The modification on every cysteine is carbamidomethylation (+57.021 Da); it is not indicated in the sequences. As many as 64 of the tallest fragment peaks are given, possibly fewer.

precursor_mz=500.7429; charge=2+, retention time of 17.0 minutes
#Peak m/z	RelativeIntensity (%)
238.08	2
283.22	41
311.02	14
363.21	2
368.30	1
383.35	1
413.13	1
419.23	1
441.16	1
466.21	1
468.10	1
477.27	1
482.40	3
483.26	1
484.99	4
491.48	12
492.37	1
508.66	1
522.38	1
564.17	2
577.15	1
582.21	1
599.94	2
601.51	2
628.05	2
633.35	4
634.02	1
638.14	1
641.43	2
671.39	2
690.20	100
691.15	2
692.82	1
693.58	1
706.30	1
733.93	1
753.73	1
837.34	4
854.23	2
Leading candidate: YFGGNVTDK
Match probability: 0.99
Explained intensity: 77%
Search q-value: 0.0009
Taxon: Lactiplantibacillus plantarum
Measured neutral mass: 999.471 Da
Residues the ladder does not order: Y1-F2, G4-K9
Ions assigned: y7 at 690.20, a2 at 283.22, b2 at 311.02, p-H2O++ at 491.48, y6 at 633.35, y7 isotope at 691.15

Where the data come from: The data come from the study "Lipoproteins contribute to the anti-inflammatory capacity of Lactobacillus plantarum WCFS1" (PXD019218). The analysed material came from Lactiplantibacillus plantarum WCFS1. Conditions of this sample: strain: WCFS1; material: culture supernatant proteins; medium: chemically defined medium; extract: TCA precipitation, SDS-PAGE gel slices; genotype: lgt deletion mutant; fraction: gel slice 5. The protease used was trypsin. MS instrument: LTQ Orbitrap | fragmentation: CID. Fragment tolerance: 0.5 m/z.